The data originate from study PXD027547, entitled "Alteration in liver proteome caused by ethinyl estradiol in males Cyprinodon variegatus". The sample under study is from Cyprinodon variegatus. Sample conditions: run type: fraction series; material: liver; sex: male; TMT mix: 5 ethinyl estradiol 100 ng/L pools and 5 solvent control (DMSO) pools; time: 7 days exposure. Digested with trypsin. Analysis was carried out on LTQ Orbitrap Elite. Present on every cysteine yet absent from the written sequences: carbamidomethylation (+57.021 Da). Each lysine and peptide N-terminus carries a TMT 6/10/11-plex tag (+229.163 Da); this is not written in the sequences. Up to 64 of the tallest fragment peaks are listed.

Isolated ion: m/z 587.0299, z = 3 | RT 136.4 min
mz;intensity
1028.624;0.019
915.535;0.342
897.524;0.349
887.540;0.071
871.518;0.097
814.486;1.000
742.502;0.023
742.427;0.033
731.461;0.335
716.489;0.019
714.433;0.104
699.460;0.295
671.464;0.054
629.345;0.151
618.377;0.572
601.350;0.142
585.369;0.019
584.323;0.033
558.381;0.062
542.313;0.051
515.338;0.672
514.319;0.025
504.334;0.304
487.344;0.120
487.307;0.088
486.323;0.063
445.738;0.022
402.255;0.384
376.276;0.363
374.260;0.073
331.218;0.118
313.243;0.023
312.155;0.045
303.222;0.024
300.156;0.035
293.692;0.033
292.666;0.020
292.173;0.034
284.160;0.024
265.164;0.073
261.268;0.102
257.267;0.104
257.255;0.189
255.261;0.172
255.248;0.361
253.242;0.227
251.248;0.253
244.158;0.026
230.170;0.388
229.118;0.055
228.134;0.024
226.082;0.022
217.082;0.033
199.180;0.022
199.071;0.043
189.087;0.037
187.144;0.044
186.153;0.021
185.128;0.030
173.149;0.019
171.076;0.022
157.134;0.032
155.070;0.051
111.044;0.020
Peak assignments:
m/z 376.276: y1 +K
m/z 504.334: y2 +Q
m/z 618.377: y3 +N
m/z 731.461: y4 +I
m/z 331.218: b1 +T
m/z 402.255: b2 +A
m/z 515.338: b3 +I
m/z 699.460: b5 +AI
m/z 814.486: b6 +D
m/z 915.535: b7 +T
m/z 1028.624: b8 +I
m/z 486.323: y2-H2O
m/z 487.307: y2-NH3
m/z 244.158: y2-NH3 2+
m/z 601.350: y3-NH3
m/z 714.433: y4-NH3
m/z 897.524: b7-H2O
m/z 303.222: a1
m/z 374.260: a2
m/z 487.344: a3
m/z 671.464: a5
m/z 887.540: a7
m/z 157.134: internal-AI-CO
m/z 185.128: internal-AI
m/z 189.087: internal-DT-CO
m/z 199.071: internal-DT-H2O
m/z 217.082: internal-DT
m/z 228.134: internal-IN
m/z 229.118: internal-ID
m/z 300.156: internal-AID
m/z 230.170: intact tag
Candidate sequences:
1) TAIAIDTIINQK (high)
Elemental formula: C73[13C]8H141N17[15N]2O23 | Calculated monoisotopic mass: 1758.0657 Da | Precursor error: +1.2 ppm | Backbone bonds with an ion: 10 of 11 | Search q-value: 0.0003 | Residues the ladder does not order: A4-I5